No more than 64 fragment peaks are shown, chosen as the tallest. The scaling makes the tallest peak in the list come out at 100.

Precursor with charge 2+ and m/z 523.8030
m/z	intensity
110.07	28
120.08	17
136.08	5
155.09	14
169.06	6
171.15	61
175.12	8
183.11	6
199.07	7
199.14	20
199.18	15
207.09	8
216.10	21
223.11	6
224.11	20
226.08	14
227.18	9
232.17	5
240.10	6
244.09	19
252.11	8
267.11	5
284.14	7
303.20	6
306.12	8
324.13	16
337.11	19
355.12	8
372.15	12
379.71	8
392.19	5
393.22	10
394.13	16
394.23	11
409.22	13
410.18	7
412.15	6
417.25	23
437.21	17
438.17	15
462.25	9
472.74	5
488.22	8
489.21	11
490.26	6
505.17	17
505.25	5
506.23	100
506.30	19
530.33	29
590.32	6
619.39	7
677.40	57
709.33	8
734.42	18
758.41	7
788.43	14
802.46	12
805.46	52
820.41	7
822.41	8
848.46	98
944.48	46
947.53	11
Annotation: [(175.12, "y1 +R"), (393.22, "y3 +AF"), (619.39, "y5 +IL"), (734.42, "y6 +S[+27.9949]"), (848.46, "y7 +N"), (947.53, "y8 +V"), (199.14, "b2 +VV"), (171.15, "a2"), (120.08, "imm. F")]
Proposed peptides:
- VVNS[+27.9949]ILAFR [fairly high]
Formula: C48H79N13O13 | Calculated monoisotopic mass: 1045.5920 Da | Mass error: -0.6 ppm | Matched intensity: 23% | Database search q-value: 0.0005 | Source protein: Aminoacylase-1 (ACY1, Q03154) | Position in protein: 222-230 | Precursor neutral mass: 1045.591 Da | Order not fixed by the main ion series: A7-F8

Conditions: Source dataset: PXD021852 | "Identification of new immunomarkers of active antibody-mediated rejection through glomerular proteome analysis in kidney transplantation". Material from Homo sapiens was analysed. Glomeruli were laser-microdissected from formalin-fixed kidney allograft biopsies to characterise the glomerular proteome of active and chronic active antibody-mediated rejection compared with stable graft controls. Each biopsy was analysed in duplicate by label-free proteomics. The proteins had been digested by trypsin. Mass spectrometer: Orbitrap Fusion Lumos.